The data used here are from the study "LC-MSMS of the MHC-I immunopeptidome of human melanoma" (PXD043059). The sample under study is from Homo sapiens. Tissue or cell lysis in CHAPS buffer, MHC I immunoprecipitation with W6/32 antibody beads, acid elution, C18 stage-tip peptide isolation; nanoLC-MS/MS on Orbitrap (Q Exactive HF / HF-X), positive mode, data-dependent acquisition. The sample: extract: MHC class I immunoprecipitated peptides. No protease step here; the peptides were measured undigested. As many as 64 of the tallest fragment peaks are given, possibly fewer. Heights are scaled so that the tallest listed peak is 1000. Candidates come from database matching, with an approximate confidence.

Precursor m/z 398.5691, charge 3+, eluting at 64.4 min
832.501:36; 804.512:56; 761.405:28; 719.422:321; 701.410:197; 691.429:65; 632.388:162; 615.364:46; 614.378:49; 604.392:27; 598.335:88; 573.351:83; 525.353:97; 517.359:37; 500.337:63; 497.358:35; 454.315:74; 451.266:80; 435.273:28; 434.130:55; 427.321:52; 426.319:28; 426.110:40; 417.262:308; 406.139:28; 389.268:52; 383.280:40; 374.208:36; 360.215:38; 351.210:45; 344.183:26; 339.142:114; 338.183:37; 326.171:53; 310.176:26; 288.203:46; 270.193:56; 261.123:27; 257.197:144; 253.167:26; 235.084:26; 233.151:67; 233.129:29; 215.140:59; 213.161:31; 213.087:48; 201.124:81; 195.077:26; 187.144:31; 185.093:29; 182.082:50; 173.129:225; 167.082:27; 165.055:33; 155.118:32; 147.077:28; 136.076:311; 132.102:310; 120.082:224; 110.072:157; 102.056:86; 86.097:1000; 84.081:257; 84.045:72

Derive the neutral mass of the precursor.
Multiplying (m/z − 1.00728) by 3 gives a neutral mass of 1192.685 Da.

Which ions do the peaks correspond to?
y(1) 132.102, y(2) 233.151, b(2) 270.193, b(3) 417.262, b(5) 632.388, b(6) 719.422, b(6)²⁺ 360.215, b(7) 832.501, y(2)-H2O 215.140, y(3)-H2O 344.183, b(2)-NH3 253.167, b(5)-H2O 614.378, b(5)-NH3 615.364, b(6)-H2O 701.410, b(6)-H2O²⁺ 351.210, a(3) 389.268, a(5) 604.392, a(6) 691.429, a(7) 804.512, int. SI-CO 173.129, int. SI 201.124, immonium E-H2O 84.045, immonium K-NH3 84.081, immonium L/I 86.097, immonium E 102.056, immonium F 120.082

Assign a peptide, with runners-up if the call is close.
RLFSKSIETL
Confidence in the match: 99%

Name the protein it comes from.
SUMO-activating enzyme subunit 2 (UBA2, Q9UBT2), residues 320 to 329.

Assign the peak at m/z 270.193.
The ion at m/z 270.193 is b(2), corresponding to the first 2 residues (RL), charge 1+.